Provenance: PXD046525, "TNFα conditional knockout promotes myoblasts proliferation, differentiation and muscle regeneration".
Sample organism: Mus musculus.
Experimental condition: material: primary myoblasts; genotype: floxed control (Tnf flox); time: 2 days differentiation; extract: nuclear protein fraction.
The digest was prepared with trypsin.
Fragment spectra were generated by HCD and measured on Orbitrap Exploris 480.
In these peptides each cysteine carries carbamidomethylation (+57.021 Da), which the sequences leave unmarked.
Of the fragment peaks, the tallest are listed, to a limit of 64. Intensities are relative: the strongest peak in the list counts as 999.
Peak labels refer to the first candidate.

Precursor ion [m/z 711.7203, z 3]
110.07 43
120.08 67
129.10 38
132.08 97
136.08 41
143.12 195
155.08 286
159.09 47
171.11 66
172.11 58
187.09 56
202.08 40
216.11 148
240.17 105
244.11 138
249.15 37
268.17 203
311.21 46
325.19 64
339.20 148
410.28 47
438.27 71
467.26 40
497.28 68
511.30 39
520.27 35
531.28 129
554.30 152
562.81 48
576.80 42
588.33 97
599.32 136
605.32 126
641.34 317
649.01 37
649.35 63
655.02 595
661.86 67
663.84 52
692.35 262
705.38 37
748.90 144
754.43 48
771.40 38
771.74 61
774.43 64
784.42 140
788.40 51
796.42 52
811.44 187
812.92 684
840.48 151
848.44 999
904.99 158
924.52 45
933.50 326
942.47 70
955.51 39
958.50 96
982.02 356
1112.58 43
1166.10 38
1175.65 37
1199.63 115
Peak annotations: 497.28 = y_5, 249.15 = y_5(2+), 554.30 = y_6 +G, 641.34 = y_7 +S, 811.44 = y_9 +GI, 511.30 = y_11(2+) +PL, 1175.65 = y_13 +PG, 588.33 = y_13(2+), 663.84 = y_14(2+) +E[Cation:Na], 692.35 = y_15(2+) +G, 748.90 = y_16(2+) +L, 784.42 = y_17(2+) +A, 812.92 = y_18(2+) +G, 848.44 = y_19(2+) +A, 904.99 = y_20(2+) +I, 933.50 = y_21(2+) +G, 982.02 = y_22(2+) +P, 655.02 = y_22(3+), 171.11 = b_2 +GL, 268.17 = b_3 +P, 325.19 = b_4 +G, 438.27 = b_5 +I, 958.50 = b_11, 1112.58 = b_13 +PG, 143.12 = a_2, 240.17 = a_3, 410.28 = a_5, 155.08 = internal PG, 339.20 = internal PGIA, 467.26 = internal PGIAGA
Leading candidate: GLPGIAGALGEPGPLGISGPPGAR plus a sodium ion in place of a proton (+21.982 Da), site not determined
Confidence in the match: 0.90
Other candidates: none in contention
Source protein: Collagen alpha-2(I) chain (Col1a2, Q01149); Location: 889-912; Protein's organism: Mus musculus; Observed mass: 2132.139 Da